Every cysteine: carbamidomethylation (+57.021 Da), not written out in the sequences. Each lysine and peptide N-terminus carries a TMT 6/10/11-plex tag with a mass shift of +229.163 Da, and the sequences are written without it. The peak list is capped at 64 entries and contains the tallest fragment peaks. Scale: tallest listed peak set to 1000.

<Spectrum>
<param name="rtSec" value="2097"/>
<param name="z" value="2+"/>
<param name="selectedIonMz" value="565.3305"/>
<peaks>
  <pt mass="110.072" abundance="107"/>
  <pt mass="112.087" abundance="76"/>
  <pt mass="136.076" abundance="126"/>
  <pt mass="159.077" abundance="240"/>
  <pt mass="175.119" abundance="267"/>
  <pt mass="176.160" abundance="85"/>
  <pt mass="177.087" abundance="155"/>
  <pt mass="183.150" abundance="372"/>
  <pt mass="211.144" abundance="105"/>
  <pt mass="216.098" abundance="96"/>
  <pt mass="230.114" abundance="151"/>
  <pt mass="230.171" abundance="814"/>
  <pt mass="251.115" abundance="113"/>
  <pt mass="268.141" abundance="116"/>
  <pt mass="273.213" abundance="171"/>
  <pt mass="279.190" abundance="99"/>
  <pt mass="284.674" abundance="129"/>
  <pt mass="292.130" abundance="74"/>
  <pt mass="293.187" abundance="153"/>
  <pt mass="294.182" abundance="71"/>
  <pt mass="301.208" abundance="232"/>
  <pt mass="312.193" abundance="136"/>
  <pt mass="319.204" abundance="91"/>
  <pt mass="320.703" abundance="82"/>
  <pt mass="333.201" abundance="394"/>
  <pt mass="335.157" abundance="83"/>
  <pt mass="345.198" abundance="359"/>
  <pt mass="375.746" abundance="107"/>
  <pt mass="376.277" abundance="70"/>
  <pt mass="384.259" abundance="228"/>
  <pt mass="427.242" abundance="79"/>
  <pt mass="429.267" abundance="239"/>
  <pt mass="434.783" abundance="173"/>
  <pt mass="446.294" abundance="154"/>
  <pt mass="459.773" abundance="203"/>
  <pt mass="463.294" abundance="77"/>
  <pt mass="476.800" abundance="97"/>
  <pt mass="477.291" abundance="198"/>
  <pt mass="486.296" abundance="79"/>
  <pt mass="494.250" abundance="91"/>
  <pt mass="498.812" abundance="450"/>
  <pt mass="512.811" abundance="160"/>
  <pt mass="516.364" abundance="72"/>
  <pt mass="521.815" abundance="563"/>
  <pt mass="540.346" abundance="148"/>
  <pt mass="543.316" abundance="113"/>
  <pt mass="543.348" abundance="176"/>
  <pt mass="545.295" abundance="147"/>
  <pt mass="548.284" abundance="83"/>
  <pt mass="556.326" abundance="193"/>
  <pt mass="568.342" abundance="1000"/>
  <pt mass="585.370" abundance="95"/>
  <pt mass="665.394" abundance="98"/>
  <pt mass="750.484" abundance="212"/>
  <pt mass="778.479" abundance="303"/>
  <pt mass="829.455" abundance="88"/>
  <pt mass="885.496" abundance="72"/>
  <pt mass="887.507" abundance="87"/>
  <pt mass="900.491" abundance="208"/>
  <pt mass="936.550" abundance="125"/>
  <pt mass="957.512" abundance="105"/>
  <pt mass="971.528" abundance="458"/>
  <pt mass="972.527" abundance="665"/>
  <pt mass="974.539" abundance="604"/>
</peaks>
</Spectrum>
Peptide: AQRPITGAS [0.99]
Modifications: only the fixed ones
Mass error: +0.9 ppm
Matched intensity: 41%
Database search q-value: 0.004
Cleavage: one end was not made by the enzyme
Order not shown by the fragments: P4-I5, T6-G7
Labelled peaks:
568.342  b3-NH3
230.171  tag ion
333.201  b4-NH3++
778.479  b5-NH3
159.077  y2-H2O
429.267  b2
301.208  b1
477.291  b7++
556.326  precursor-H2O++
273.213  a1
512.811  b8++
177.087  y2
230.114  internal TGA
545.295  y6
312.193  internal PIT
936.550  b7-NH3
665.394  b4-NH3
216.098  y3-H2O
585.370  b3
829.455  y8
335.157  y4
112.087  imm R-NH3
294.182  internal PIT-H2O

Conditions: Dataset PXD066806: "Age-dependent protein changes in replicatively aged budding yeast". Organism(s): Saccharomyces cerevisiae. The sample: strain: BY4743 (diploid); material: isolated nuclei. Protease: trypsin. MS used: Q Exactive.